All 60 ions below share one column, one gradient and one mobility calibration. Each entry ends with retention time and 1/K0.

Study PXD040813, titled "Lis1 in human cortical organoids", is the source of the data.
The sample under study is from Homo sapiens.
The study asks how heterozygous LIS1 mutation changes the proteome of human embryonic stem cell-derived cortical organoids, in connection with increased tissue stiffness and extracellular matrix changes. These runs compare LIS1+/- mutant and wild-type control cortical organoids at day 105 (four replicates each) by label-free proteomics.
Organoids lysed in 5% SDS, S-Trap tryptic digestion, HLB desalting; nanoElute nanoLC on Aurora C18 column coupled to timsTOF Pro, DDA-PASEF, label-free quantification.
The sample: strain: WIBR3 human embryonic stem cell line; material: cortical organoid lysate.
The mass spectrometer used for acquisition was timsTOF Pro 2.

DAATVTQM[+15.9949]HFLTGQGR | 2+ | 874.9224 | 32.7 min | 1.071
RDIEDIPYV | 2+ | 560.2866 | 52.5 min | 0.838
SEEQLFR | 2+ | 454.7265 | 22.3 min | 0.767
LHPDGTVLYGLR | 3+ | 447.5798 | 43.2 min | 0.731
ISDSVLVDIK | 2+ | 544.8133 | 48.0 min | 0.855
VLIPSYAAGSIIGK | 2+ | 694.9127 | 59.8 min | 0.965
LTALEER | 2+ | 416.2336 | 15.0 min | 0.755
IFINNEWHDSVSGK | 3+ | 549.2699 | 40.9 min | 0.784
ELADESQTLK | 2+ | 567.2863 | 20.2 min | 0.860
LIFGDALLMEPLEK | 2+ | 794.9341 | 83.3 min | 1.022
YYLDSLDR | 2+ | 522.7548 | 39.5 min | 0.848
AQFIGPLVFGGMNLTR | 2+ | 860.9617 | 79.7 min | 1.061
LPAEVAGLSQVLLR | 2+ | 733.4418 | 72.1 min | 0.988
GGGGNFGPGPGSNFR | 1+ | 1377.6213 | 28.1 min | 1.534
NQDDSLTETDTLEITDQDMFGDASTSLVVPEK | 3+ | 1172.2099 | 82.0 min | 1.074
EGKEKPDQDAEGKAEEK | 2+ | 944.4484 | 3.5 min | 1.062
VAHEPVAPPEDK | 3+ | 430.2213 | 12.6 min | 0.680
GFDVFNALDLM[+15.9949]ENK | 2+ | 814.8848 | 73.7 min | 1.016
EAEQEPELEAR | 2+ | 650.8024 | 19.6 min | 0.907
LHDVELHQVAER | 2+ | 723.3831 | 41.1 min | 1.011
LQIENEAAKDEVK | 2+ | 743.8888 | 22.4 min | 1.016
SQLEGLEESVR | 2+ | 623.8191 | 37.2 min | 0.903
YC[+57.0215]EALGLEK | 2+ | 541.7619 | 58.3 min | 0.864
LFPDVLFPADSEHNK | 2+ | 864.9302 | 61.6 min | 1.068
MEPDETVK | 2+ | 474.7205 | 11.3 min | 0.815
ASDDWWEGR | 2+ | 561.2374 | 39.0 min | 0.813
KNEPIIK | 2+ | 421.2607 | 4.2 min | 0.737
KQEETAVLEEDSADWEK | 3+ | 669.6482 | 40.5 min | 0.879
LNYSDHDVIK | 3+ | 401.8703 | 21.8 min | 0.684
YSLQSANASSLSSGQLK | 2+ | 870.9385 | 41.1 min | 1.056
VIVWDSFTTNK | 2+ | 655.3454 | 54.5 min | 0.925
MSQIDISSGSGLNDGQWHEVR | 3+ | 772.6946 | 49.3 min | 0.891
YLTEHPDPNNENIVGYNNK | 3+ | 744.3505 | 35.7 min | 0.850
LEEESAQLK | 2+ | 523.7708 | 14.9 min | 0.832
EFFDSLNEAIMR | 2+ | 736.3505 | 68.9 min | 0.966
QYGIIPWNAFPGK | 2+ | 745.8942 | 69.5 min | 0.964
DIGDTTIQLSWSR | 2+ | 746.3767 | 61.0 min | 0.960
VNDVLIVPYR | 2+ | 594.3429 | 51.6 min | 0.880
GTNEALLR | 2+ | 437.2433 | 15.1 min | 0.753
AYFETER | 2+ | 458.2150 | 17.4 min | 0.784
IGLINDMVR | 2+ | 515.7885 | 49.4 min | 0.827
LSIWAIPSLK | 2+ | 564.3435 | 71.0 min | 0.848
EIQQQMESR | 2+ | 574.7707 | 10.9 min | 0.857
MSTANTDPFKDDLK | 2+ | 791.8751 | 35.4 min | 1.011
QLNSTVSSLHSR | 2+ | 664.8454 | 13.7 min | 0.943
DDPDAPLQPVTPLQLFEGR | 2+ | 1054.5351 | 86.2 min | 1.136
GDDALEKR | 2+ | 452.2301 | 2.2 min | 0.754
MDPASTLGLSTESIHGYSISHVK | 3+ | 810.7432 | 56.2 min | 1.034
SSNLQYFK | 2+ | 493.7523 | 24.8 min | 0.818
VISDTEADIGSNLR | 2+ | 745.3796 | 40.1 min | 0.981
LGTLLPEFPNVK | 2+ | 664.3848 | 64.9 min | 0.924
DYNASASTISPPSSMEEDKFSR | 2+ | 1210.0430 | 45.3 min | 1.224
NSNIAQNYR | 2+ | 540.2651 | 10.2 min | 0.837
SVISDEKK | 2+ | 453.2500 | 3.8 min | 0.773
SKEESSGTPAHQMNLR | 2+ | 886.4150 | 9.9 min | 1.013
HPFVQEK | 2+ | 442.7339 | 4.3 min | 0.768
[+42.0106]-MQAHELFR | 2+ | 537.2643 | 41.5 min | 0.859
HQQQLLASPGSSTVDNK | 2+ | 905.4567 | 21.7 min | 1.051
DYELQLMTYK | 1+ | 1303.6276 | 57.3 min | 1.522
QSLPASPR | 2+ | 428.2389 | 12.6 min | 0.774